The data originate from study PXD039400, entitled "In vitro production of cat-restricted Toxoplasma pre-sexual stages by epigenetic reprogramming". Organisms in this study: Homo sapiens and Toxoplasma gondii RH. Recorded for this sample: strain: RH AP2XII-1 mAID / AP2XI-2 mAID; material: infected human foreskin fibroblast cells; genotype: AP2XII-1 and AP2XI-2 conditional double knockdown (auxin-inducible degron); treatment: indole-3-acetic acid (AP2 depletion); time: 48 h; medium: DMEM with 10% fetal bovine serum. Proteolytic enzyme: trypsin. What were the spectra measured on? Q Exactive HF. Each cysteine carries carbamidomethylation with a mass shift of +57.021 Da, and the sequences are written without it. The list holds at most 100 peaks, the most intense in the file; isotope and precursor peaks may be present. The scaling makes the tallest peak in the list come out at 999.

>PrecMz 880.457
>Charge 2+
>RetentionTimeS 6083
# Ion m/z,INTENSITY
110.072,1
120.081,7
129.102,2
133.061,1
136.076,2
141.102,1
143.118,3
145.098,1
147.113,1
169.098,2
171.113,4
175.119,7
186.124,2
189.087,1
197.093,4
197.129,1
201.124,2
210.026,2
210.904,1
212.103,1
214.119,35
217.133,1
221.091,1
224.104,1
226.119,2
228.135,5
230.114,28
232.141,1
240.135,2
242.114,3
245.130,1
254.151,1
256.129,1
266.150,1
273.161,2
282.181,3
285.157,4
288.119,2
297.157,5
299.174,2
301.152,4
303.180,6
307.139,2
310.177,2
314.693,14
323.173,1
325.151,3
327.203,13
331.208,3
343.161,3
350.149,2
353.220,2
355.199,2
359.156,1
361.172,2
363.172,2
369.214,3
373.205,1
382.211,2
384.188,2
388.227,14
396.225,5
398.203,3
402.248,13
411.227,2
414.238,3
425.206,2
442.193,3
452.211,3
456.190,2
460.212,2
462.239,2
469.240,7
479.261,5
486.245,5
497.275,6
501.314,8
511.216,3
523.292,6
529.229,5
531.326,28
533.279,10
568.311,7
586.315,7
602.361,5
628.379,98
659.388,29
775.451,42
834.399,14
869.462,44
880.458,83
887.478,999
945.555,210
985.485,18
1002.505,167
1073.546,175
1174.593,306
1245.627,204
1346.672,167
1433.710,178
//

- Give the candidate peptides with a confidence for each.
  - VNLSTATADPMGTVVQR 99%

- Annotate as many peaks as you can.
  [(175.119, "y(1)"), (186.124, "a(2)"), (189.087, "ST internal"), (197.093, "b(2)-17"), (201.124, "LS internal"), (214.119, "b(2)"), (228.135, "NL internal"), (288.119, "TAD internal"), (303.180, "y(2)"), (310.177, "b(3)-17"), (327.203, "b(3)"), (359.156, "ATAD internal"), (361.172, "STAT internal"), (396.225, "b(4)-18"), (402.248, "y(3)"), (414.238, "b(4)"), (497.275, "b(5)-18"), (501.314, "y(4)"), (568.311, "b(6)-18"), (586.315, "b(6)"), (602.361, "y(5)"), (659.388, "y(6)"), (869.462, "y(8)-18"), (880.458, "precursor^2"), (887.478, "y(8)"), (985.485, "y(9)-17"), (1002.505, "y(9)"), (1073.546, "y(10)"), (1174.593, "y(11)"), (1245.627, "y(12)"), (1346.672, "y(13)"), (1433.710, "y(14)")]

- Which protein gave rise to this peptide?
  Uncharacterized protein (BN1205_024160, B6KJK9, Toxoplasma gondii), residues 441 to 457.

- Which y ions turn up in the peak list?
  y1, y2, y3, y4, y5, y6, y8, y9, y10, y11, y12, y13 and y14.

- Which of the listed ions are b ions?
  b2, b3, b4 and b6.